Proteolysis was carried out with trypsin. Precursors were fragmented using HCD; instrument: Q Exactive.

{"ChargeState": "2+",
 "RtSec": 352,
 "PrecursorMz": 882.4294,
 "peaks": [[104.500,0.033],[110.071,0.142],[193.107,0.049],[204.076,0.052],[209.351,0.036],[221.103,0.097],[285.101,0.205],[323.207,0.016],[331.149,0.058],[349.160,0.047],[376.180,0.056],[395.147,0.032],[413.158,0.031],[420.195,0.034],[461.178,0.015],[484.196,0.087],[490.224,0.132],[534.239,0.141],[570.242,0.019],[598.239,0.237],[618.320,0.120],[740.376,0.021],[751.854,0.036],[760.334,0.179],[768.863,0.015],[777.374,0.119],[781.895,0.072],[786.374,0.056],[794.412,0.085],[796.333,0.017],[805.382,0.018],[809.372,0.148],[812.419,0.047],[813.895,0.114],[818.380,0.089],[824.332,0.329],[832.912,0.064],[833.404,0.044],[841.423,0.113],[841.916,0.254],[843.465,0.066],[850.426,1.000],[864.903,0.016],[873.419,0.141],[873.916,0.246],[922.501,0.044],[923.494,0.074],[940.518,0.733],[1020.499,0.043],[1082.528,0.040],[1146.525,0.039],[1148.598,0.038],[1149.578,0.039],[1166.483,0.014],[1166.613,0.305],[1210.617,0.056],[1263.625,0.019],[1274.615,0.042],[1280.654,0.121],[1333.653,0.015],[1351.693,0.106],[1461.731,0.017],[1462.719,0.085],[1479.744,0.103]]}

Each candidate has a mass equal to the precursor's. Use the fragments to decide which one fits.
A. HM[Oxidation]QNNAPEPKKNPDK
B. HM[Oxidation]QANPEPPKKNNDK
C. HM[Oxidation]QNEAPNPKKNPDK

B

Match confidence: confident, 99%
Fragment matches: 850.43 -> precursor-CH4SO²⁺; 940.52 -> y8; 824.33 -> b7; 1166.61 -> y10; 873.92 -> precursor-NH3²⁺; 598.24 -> b5; 285.10 -> b2; 760.33 -> b7-CH4SO; 809.37 -> b14²⁺; 110.07 -> imm. H; 873.42 -> precursor-H2O²⁺; 534.24 -> b5-CH4SO; 490.22 -> y4; 1280.65 -> y11; 618.32 -> y5; 813.90 -> y14²⁺; 1351.69 -> y12; 1479.74 -> y13; 221.10 -> b2-CH4SO; 484.20 -> b4; 1462.72 -> y13-NH3; 923.49 -> y8-NH3; 781.90 -> y14-CH4SO²⁺; 843.47 -> y7; 376.18 -> y3; 349.16 -> b3-CH4SO; 922.50 -> y8-H2O; 1274.62 -> b11; 1082.53 -> b10-CH4SO; 1146.53 -> b10; 1149.58 -> y10-NH3; 1148.60 -> y10-H2O; 751.85 -> b13²⁺; 420.20 -> b4-CH4SO; 395.15 -> b3-H2O; 413.16 -> b3; 740.38 -> y13²⁺; 1263.63 -> y11-NH3; 570.24 -> a5; 805.38 -> y14-NH3²⁺; 796.33 -> a7; 1461.73 -> y13-H2O; 323.21 -> internal PPK; 461.18 -> internal M[Oxidation]QAN